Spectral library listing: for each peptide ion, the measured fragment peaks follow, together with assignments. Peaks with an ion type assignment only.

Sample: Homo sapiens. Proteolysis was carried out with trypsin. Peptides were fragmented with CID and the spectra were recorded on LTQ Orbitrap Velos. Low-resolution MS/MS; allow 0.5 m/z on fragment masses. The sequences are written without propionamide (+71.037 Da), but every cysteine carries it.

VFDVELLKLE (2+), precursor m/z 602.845
219.23; 17 a2
247.17; 8 b2
261.23; 32 y2
344.27; 6 b3-H2O
362.26; 36 b3
363.25; 6 b3 13C
389.26; 100 y3
390.34; 18 y3 13C
433.28; 9 a4
443.26; 9 b4-H2O
461.43; 18 b4
473.07; 14 b8 2+
502.34; 64 y4
529.63; 17 b9 2+
590.40; 19 b5
591.32; 7 b5 13C
594.12; 14 prec-H2O 2+
615.43; 47 y5
616.47; 9 y5 13C
703.42; 50 b6
704.46; 14 b6 13C
726.51; 5 y6-H2O
744.52; 83 y6
745.61; 30 y6 13C
798.47; 11 b7-H2O
816.50; 97 b7
817.56; 41 b7 13C
843.60; 22 y7
844.64; 10 y7 13C
944.61; 55 b8
945.61; 27 b8 13C
958.58; 59 y8
959.54; 30 y8 13C
1039.70; 3 b9-H2O
1057.72; 52 b9
1058.75; 36 b9 13C
Reliability: high

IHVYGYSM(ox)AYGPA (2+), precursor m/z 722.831
244.22; 34 y3
350.44; 9 b3
407.26; 15 y4
478.46; 6 y5
513.37; 7 b4
570.43; 5 b5
678.48; 22 b12 2+
712.46; 39 y7
713.41; 17 y7 13C
714.30; 35 prec-H2O 2+
820.62; 11 b7
967.66; 11 b8
968.80; 6 b8 13C
1038.62; 34 b9
1039.59; 21 b9 13C
1201.69; 100 b10
1202.69; 55 b10 13C
1258.75; 81 b11
1259.87; 40 b11 13C
Reliability: high